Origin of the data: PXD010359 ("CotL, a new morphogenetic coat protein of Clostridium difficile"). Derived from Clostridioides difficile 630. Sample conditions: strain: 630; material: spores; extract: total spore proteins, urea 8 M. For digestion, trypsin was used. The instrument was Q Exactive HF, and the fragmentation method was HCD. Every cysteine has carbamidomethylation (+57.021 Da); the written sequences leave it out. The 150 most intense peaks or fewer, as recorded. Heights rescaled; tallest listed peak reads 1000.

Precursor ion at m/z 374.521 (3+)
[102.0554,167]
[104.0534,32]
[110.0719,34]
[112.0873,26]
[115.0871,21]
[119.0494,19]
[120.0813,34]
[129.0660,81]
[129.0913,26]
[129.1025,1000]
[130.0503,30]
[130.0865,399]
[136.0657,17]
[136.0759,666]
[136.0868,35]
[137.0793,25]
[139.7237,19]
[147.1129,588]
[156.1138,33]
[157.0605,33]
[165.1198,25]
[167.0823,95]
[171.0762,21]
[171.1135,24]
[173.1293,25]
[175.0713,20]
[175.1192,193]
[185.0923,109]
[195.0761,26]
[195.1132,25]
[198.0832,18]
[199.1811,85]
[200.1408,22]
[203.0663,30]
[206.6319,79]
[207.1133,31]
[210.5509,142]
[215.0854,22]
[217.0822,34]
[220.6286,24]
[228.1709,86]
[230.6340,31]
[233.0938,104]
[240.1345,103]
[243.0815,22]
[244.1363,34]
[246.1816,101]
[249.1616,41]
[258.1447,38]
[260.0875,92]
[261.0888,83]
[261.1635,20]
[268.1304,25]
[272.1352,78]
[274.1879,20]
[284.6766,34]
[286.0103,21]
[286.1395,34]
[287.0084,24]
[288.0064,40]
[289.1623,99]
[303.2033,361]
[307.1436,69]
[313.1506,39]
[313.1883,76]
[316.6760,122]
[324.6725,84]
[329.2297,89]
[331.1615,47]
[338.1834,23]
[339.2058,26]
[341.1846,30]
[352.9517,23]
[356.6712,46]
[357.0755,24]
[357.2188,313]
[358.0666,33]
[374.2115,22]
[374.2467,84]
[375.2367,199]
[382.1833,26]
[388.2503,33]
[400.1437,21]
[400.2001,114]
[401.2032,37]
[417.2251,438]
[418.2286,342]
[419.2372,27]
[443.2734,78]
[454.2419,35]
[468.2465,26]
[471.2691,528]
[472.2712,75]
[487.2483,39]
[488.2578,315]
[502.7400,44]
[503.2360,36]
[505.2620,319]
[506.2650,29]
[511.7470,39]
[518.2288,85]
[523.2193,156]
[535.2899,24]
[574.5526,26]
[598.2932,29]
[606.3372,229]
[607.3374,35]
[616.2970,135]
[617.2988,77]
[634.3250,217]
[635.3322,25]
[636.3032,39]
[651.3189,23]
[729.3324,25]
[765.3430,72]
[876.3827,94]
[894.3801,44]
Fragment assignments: y1 +K (147.1129), y2 +V (246.1816), y3 +G (303.2033), y5 +SN[+0.9840] (505.2620), y7 +ME (765.3430), y8 +E (894.3801), y9(2+) +K (511.7470), b2 +VK (228.1709), b3 +E (357.2188), b4 +M (488.2578), b8 (876.3827), y1-H2O (129.1025), y1-NH3 (130.0865), y5-H2O (487.2483), y6-H2O (616.2970), y9-H2O(2+) (502.7400), b3-H2O (339.2058), internal SN[+0.9840]G (260.0875), internal KEME (518.2288), imm(E) (102.0554), imm(M) (104.0534), y5+i (506.2650), y6-H2O+i (617.2988)
Candidates, best first:
1) VKEMESN[+0.9840]GVK | 0.99
Elemental formula: C46H80N12O18S
Calculated monoisotopic mass: 1120.5434 Da
Share of listed intensity explained: 40%
Backbone bonds with an ion: 8 of 9
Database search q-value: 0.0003
Protein: Aminotransferase (aspC, Q18CJ7)
Residues: 21-30
Species: Clostridioides difficile
Residues whose order the peaks leave open: S6-N7